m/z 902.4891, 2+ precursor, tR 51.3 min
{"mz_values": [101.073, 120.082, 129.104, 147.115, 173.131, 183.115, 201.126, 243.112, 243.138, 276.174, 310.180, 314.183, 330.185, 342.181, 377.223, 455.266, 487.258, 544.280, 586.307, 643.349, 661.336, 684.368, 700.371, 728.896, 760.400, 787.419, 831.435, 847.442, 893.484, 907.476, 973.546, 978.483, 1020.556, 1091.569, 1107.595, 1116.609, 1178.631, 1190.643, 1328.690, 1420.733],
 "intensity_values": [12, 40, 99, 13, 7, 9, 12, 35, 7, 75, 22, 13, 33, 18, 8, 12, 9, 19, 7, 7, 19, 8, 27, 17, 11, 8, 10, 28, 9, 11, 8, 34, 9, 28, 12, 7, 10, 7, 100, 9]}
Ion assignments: y1 147.115, y2 310.180, y6 684.368, y7 831.435, y10 1116.609, y12 1328.690, y13^2 728.896, b2 201.126, b9 973.546, y1-18 129.104, b2-18 183.115, b3-18 330.185, a2 173.131, p-18^2 893.484, int(TFK) 377.223, imm. F 120.082
Best match: VTFKPDATIFSSTVYK
Chance of being right: 0.99
Also possible: -
Modifications: none
Monoisotopic mass: 1802.9455 Da
Cleavages seen: 8 of 15
Species: Leuconostoc gelidum
Residues the ladder does not order: V1-T2, P5-D6, A7-I9, S11-V14
Probable second peptide in the scan: IEAAGGQASLFVGDVQSR, 2+, precursor 902.98. Ions: b2 243.138, y6 661.336, y7 760.400, y8 907.476, y9 1020.556, y10 1107.595, y11 1178.631, y14 1420.733

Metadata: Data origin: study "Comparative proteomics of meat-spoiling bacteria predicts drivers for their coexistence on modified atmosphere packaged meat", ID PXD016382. Sample details: material: bacterial cells; medium: meat simulation medium; time: exponential growth phase. The proteins were cleaved with trypsin. Instrument = Q Exactive HF-X; fragmentation = HCD.